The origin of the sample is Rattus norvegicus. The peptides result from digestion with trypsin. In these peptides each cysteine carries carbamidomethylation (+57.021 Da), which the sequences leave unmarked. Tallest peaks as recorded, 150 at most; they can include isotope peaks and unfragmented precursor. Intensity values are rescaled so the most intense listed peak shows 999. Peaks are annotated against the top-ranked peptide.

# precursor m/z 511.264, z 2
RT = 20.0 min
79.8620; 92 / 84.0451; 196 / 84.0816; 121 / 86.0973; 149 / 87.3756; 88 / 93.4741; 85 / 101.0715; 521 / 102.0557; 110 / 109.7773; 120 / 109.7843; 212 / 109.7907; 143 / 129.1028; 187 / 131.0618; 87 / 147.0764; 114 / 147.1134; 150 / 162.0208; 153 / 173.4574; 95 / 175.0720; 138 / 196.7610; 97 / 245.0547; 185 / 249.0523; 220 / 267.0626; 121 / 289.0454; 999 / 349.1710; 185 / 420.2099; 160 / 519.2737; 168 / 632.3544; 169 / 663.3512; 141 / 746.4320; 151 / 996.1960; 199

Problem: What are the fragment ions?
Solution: 84.0451 (immonium Q-NH3), 84.0816 (immonium K-NH3), 86.0973 (immonium L/I), 101.0715 (immonium Q), 129.1028 (y1-H2O), 147.0764 (a2), 147.1134 (y1), 175.0720 (b2), 349.1710 (y3), 420.2099 (y4), 519.2737 (y5), 632.3544 (y6)

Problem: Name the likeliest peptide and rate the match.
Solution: SSQSLVASDK, 0.99

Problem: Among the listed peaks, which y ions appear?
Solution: y1, y3, y4, y5 and y6.